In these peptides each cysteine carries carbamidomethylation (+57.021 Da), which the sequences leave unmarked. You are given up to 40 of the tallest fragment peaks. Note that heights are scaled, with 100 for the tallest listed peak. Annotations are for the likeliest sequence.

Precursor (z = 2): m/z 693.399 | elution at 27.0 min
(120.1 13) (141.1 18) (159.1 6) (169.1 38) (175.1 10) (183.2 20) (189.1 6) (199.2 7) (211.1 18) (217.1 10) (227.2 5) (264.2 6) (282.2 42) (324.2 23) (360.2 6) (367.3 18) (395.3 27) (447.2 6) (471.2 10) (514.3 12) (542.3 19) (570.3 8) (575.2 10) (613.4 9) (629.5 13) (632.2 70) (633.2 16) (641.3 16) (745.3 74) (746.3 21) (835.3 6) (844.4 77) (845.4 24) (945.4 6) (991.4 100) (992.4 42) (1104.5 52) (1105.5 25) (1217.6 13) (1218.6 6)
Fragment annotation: 175.1 (y1 +R), 447.2 (y4 +NSA), 575.2 (y5 +Q), 632.2 (y6 +G), 745.3 (y7 +I), 844.4 (y8 +V), 991.4 (y9 +F), 1104.5 (y10 +L), 1217.6 (y11 +I), 169.1 (b2 +AP), 282.2 (b3 +I), 395.3 (b4 +L), 542.3 (b5 +F), 641.3 (b6 +V), 264.2 (b3-H2O), 141.1 (a2), 367.3 (a4), 514.3 (a5), 613.4 (a6), 120.1 (Imm-F), 633.2 (y6 isotope), 746.3 (y7 isotope), 845.4 (y8 isotope), 992.4 (y9 isotope), 1105.5 (y10 isotope), 1218.6 (y11 isotope)
Best candidate: APILFVIGQNSAR (99%)
Chemical formula: C63H104N18O17
Monoisotopic mass: 1384.7827 Da
Cleavages seen: 9 of 12
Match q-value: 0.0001
Protein: Reduction in Cnn dots 1, isoform E (Rcd1, A0A0B4KF25)
Order taken from the database: A1-P2, N10-A12

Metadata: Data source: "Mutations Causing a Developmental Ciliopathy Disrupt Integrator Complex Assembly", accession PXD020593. Organisms in this study: Drosophila melanogaster and Homo sapiens. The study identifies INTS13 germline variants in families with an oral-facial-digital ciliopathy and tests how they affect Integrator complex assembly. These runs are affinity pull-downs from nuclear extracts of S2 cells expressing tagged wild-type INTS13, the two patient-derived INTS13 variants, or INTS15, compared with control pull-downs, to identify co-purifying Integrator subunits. Conditions of this sample: strain: S2. Digest: trypsin. Instrument: Orbitrap Fusion. MS2 resolution: low (0.5 m/z tolerance).